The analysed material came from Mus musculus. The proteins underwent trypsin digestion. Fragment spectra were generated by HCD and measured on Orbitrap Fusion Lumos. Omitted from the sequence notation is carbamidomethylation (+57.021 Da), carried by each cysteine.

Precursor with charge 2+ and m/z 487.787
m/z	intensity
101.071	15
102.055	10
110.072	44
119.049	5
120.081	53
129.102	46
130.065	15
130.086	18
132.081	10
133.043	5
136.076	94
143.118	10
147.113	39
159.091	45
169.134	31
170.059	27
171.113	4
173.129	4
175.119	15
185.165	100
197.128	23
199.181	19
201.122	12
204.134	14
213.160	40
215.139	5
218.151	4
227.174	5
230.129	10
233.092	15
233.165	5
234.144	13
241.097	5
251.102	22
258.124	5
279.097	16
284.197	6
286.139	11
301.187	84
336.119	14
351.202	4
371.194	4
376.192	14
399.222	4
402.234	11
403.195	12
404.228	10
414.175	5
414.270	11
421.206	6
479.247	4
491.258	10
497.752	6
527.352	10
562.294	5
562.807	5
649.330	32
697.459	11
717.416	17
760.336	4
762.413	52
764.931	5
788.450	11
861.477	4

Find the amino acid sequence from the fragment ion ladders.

The precursor at m/z 487.787, charge 2+, has a neutral mass of 973.559 Da.

Beginning at water plus a proton (19.018), read the y ions from the C-terminus:
y1 147.113: +128.095 = K
y2 218.151: +71.038 = A
y3 404.228: +186.077 = W
y4 491.258: +87.030 = S
y5 562.294: +71.036 = A
y6 649.330: +87.036 = S
y7 762.413: +113.083 = L/I
y8 861.477: +99.064 = V
The whole peptide (MH+) lies 113.09 above the last y ion, matching L/I

With a calculated mass of 973.560 Da, LVISASWAK is the matched peptide. The steps do not tell L from I, so the letters chosen there are not shown by the ladders.

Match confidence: 0.99
Ion assignments:
| m/z | ion |
|---|---|
| 185.165 | a2 |
| 762.413 | y7 |
| 129.102 | y1-H2O |
| 159.091 | imm. W |
| 213.160 | b2 |
| 147.113 | y1 |
| 649.330 | y6 |
| 130.086 | y1-NH3 |
| 201.122 | y2-NH3 |
| 404.228 | y3 |
| 491.258 | y4 |
| 562.294 | y5 |
| 861.477 | y8 |
| 218.151 | y2 |
Probable second peptide in the scan: YDGIILPGK, charge 2, m/z 488.28; its peaks: y2 204.134, b2 279.097, y3 301.187, b3 336.119, y4 414.270, y5 527.352, y7 697.459